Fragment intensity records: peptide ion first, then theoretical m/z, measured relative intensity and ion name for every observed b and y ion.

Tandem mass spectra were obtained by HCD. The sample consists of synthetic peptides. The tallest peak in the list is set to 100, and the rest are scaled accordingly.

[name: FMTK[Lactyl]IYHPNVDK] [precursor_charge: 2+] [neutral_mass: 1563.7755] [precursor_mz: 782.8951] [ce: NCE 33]
     Ion m/z    rel. int.          Ion
     147.113           16           y1
     262.140           19           y2
     279.116           24           b2
     361.208            9           y3
     380.164            7           b3
     475.251           12           y4
     572.304          100           y5
     580.280            9           b4
     593.317            9        y9 2+
     643.841           11       y10 2+
     693.364            5           b5
     709.361           31       y11 2+
     709.363           31           y6
     856.427            4           b6
     872.426           36           y7
     985.510           41           y8
     993.486            9           b7
    1185.626           16           y9
    1286.674           29          y10
    1418.677            5          b11

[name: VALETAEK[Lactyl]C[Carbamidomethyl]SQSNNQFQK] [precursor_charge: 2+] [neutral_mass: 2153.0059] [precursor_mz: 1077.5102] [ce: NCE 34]
     Ion m/z    rel. int.          Ion
     147.113           26           y1
     171.113           90           b2
     284.197           41           b3
     422.240           87           y3
     550.298           46           y4
     664.341           67           y5
     778.384           38           y6
     865.416           82           y7
    1080.507          100           y9

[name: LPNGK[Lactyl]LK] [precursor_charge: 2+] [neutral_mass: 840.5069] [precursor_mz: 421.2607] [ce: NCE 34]
     Ion m/z    rel. int.          Ion
     147.113           18           y1
     211.144            9           b2
     260.197           14           y2
     325.187            8           b3
     364.719           84        y6 2+
     382.208            4           b4
     460.313            6           y3
     517.334           39           y4
     582.325           11           b5
     631.377          100           y5
     728.430           49           y6

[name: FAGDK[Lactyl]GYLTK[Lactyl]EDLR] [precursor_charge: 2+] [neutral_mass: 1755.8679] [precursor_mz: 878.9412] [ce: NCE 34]
     Ion m/z    rel. int.          Ion
     175.119           25           y1
     219.113           25           b2
     276.134            8           b3
     288.203           87           y2
     391.161           10           b4
     403.230           12           y3
     532.273           10           y4
     591.277            3           b5
     648.299            2           b6
     683.864            1       y10 2+
     732.389           22           y5
     811.362            2           b7
     833.436           58           y6
     946.520           55           y7
    1109.584           30           y8
    1166.605          100           y9
    1366.721           21          y10
    1481.748            5          y11
    1538.770           15          y12
    1609.807            3          y13

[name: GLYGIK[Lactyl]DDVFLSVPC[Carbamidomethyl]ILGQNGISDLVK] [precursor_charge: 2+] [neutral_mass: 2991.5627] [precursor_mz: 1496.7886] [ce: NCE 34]
     Ion m/z    rel. int.          Ion
     147.113           11           y1
     171.113           11           b2
     246.181           15           y2
     334.176           26           b3
     359.265           14           y3
     391.198           64           b4
     474.292           10           y4
     504.282           28           b5
     561.324           46           y5
     674.408            7           y6
     704.398           22           b6
     731.430           39           y7
     819.425           15           b7
     845.473           48           y8
     934.452           18           b8
     973.531           14           y9
    1030.066            5       y19 2+
    1030.553          100          y10
    1033.520           26           b9
    1143.637           52          y11
    1180.589           12          b10
    1256.721           17          y12
    1293.672            7          b11
    1380.705            3          b12
    1479.773            6          b13

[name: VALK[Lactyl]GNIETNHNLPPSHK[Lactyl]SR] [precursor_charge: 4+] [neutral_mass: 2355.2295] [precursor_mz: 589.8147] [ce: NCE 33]
     Ion m/z    rel. int.          Ion
     171.113           35           b2
     175.119           20           y1
     262.151            7           y2
     300.167            7        y4 2+
     392.209            9        y6 2+
     415.555            5       y10 3+
     440.735           71        y7 2+
     462.267            7           y3
     530.266            5       y13 3+
     567.960            7       y14 3+
     599.326           13           y4
     605.975            5       y15 3+
     622.828           10       y10 2+
     624.982           17       y16 3+
     686.358           16           y5
     691.687           20       y17 3+
     730.374           11       y12 2+
     783.411           47           y6
     794.895           22       y13 2+
     851.437            9       y14 2+
     880.464          100           y7
     908.458            9       y15 2+
     936.969           42       y16 2+
     993.548            8           y8
    1037.027           10       y17 2+
    1107.591            9           y9

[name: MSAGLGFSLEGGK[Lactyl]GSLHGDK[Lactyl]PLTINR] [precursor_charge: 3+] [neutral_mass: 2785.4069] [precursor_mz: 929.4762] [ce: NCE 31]
     Ion m/z    rel. int.          Ion
     175.119           31           y1
     219.080           22           b2
     289.162           25           y2
     290.117           12           b3
     347.138           40           b4
     357.219            2        y6 2+
     402.246           23           y3
     460.222           18           b5
     503.294           26           y4
     517.244            7           b6
     611.831           16       y10 2+
     616.378            4           y5
     664.312            2           b7
     668.373            3       y11 2+
     711.889            8       y12 2+
     713.430           69           y6
     740.399           17       y13 2+
     751.344            8           b8
     840.457            7       y14 2+
     864.428            5           b9
     868.968           15       y15 2+
     897.479           94       y16 2+
     913.547           38           y7
     962.000           48       y17 2+
     993.471            3          b10
    1018.542           43       y18 2+
    1028.573           18           y8
    1037.499            2       b20 2+
    1062.058           80       y19 2+
    1085.595           47           y9
    1135.592           40       y20 2+
    1142.568            1       b22 2+
    1164.103          100       y21 2+
    1220.645           12       y22 2+
    1222.654           31          y10
    1249.156           20       y23 2+
    1249.633           27       b24 2+
    1284.674            2       y24 2+
    1306.655            1       b25 2+
    1307.630            1          b13
    1328.190            5       y25 2+
    1335.738           11          y11
    1422.770            6          y12
    1479.791           12          y13
    1736.929            1          y15
    1793.950            9          y16
    1922.993            2          y17

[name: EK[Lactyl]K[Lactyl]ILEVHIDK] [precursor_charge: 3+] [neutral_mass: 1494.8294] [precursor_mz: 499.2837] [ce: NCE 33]
     Ion m/z    rel. int.          Ion
     147.113           24           y1
     256.645           15        y4 2+
     262.140           24           y2
     306.179           13        y5 2+
     330.166            8           b2
     370.701            4        y6 2+
     375.224           23           y3
     427.243           20        y7 2+
     443.250            2        b6 2+
     483.785            9        y8 2+
     512.283          100           y4
     530.282           19           b3
     583.843           10        y9 2+
     611.351           41           y5
     643.366            7           b4
     740.394           57           y6
     756.450           20           b5
     853.478           70           y7
     966.562           11           y8

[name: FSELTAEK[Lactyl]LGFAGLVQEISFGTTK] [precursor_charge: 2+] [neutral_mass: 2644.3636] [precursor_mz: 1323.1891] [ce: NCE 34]
     Ion m/z    rel. int.          Ion
     147.113            9           y1
     235.108           13           b2
     248.160           19           y2
     349.208           12           y3
     364.150           22           b3
     406.230           36           y4
     477.234           13           b4
     553.298           44           y5
     578.282           11           b5
     640.330          100           y6
     649.319           12           b6
     753.414           35           y7
     778.362            7           b7
     882.457           28           y8
     882.464           28       b16 2+
     978.478           12           b8
    1010.515           30           y9
    1091.562            9           b9
    1109.584           23          y10
    1279.689           34          y12
    1350.726           28          y13
    1497.795           14          y14
    1554.816           40          y15
    1667.900           18          y16